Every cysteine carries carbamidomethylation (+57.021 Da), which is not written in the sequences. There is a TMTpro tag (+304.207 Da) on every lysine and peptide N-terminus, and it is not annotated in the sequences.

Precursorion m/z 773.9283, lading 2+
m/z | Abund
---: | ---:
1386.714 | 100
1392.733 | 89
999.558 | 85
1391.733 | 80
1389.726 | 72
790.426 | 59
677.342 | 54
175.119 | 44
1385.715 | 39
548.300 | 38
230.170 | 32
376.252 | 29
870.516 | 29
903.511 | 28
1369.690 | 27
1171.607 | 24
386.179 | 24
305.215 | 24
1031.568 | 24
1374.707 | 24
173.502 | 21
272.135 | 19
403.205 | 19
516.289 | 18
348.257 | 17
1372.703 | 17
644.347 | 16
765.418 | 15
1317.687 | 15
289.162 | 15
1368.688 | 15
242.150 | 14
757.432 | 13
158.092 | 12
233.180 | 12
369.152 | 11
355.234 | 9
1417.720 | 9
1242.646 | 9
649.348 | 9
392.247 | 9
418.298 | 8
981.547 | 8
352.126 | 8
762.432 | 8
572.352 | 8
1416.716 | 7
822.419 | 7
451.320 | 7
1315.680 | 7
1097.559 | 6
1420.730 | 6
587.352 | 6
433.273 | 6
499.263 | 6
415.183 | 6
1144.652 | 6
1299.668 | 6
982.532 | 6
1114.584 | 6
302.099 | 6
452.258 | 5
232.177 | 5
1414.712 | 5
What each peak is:
mz,ion
175.119,y1 +R
289.162,y2 +N
403.205,y3 +N
516.289,y4 +I
644.347,y5 +Q
757.432,y6 +L
870.516,y7 +I
999.558,y8 +E
1114.584,y9 +D
1171.607,y10 +G
376.252,b1 +A
433.273,b2 +G
548.300,b3 +D
677.342,b4 +E
790.426,b5 +I
903.511,b6 +L
1031.568,b7 +Q
1144.652,b8 +I
158.092,y1-NH3
272.135,y2-NH3
386.179,y3-NH3
499.263,y4-NH3
981.547,y8-H2O
982.532,y8-NH3
1097.559,y9-NH3
348.257,a1
649.348,a4
762.432,a5
765.418,parent-NH3++
242.150,LQ internal
302.099,GDE internal
355.234,ILQ internal
415.183,GDEI internal
305.215,intact tag
Proposed peptide: AGDEILQINNR
Probability correct: 0.99
PTMs: only the fixed ones
Molecular formula: C59[13C]7H112N18[15N]2O22
Calculated mass: 1545.8436 Da
Bond coverage: 10 of 10
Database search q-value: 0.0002
Protein's organism: Rattus norvegicus
Measured neutral mass: 1545.842 Da

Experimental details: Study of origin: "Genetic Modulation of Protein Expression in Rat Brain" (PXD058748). Taxon: Rattus norvegicus. Recorded for this sample: material: whole brain. The protease used was trypsin. MS instrument: Orbitrap Fusion | fragmentation: HCD.